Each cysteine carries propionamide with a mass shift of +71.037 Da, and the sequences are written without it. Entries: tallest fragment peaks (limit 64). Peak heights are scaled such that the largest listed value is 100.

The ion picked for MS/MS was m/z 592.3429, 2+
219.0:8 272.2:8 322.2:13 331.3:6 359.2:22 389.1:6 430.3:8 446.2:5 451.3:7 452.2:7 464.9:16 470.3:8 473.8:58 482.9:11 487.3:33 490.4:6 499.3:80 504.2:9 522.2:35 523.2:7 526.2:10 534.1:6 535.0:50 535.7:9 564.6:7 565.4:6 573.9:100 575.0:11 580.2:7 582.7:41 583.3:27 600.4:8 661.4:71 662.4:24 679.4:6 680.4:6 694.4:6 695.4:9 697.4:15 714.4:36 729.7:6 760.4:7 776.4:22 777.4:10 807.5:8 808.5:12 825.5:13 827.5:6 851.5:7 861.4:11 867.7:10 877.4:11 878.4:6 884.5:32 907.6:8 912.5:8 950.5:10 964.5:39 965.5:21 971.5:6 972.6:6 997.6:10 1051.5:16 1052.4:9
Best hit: SVIGINIGASPR, confident
Elemental formula: C51H90N16O16; Calculated mass: 1182.6721 Da; Error: -0.7 ppm; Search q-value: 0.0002; Measured neutral mass: 1182.671 Da
Assignments:
219.0 8 unassigned
272.2 8 unassigned
322.2 13 unassigned
331.3 6 unassigned
359.2 22 y3
389.1 6 unassigned
430.3 8 y4
446.2 5 unassigned
451.3 7 unassigned
452.2 7 unassigned
464.9 16 unassigned
470.3 8 b5
473.8 58 unassigned
482.9 11 unassigned
487.3 33 y5
490.4 6 unassigned
499.3 80 y10++
504.2 9 unassigned
522.2 35 unassigned
523.2 7 unassigned
526.2 10 unassigned
534.1 6 unassigned
535.0 50 unassigned
535.7 9 unassigned
564.6 7 unassigned
565.4 6 unassigned
573.9 100 unassigned
575.0 11 unassigned
580.2 7 unassigned
582.7 41 unassigned
583.3 27 unassigned
600.4 8 y6
661.4 71 unassigned
662.4 24 unassigned
679.4 6 b7-H2O
680.4 6 unassigned
694.4 6 unassigned
695.4 9 unassigned
697.4 15 b7
714.4 36 y7
729.7 6 unassigned
760.4 7 unassigned
776.4 22 unassigned
777.4 10 unassigned
807.5 8 b9-H2O
808.5 12 b9-NH3
825.5 13 b9
827.5 6 y8
851.5 7 unassigned
861.4 11 unassigned
867.7 10 unassigned
877.4 11 unassigned
878.4 6 unassigned
884.5 32 y9
907.6 8 unassigned
912.5 8 b10
950.5 10 unassigned
964.5 39 unassigned
965.5 21 unassigned
971.5 6 unassigned
972.6 6 unassigned
997.6 10 y10
1051.5 16 unassigned
1052.4 9 unassigned

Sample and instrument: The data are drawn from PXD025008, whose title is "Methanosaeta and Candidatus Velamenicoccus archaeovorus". Experimental condition: run type: fraction series; organism: Methanosaeta and Candidatus Velamenicoccus archaeovorus (enrichment culture); material: cells; medium: methanogenic medium with limonene as carbon source; extract: 10 000 S pellet (10kS cells); fraction: gel slice 02. Proteins were subjected to digestion with trypsin. Spectra were acquired by CID fragmentation; the instrument was LTQ Orbitrap Velos. The fragment scans are low resolution (about ±0.5 m/z).